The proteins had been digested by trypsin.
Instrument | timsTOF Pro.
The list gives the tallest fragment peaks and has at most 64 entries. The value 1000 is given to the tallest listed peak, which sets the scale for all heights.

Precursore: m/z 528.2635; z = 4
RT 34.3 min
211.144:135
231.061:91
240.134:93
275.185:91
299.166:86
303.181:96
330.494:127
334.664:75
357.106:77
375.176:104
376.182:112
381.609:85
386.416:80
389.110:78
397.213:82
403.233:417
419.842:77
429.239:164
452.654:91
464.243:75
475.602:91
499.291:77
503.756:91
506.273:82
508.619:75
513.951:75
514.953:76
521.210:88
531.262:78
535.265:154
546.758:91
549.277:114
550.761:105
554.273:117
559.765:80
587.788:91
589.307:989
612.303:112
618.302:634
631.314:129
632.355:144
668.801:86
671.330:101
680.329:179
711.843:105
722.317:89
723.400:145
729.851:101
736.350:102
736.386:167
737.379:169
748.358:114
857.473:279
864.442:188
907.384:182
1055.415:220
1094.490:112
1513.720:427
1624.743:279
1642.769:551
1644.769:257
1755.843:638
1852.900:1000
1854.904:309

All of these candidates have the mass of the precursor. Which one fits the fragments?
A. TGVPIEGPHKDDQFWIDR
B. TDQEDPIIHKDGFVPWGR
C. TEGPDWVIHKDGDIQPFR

A. Matched b and y fragment ions: 11 for A, 2 for B and 1 for C.

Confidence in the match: high
Assignments:
- 211.144: int. PI
- 231.061: int. DD
- 240.134: b(3)-H2O
- 403.233: y(3)
- 589.307: y(4)
- 618.302: y(15) 3+
- 671.330: y(10)-H2O 2+
- 680.329: y(10) 2+
- 736.386: y(5)
- 748.358: y(12)-H2O 2+
- 864.442: y(6)
- 1094.490: y(8)
- 1513.720: y(12)
- 1624.743: y(13)-H2O
- 1642.769: y(13)
- 1755.843: y(14)
- 1852.900: y(15)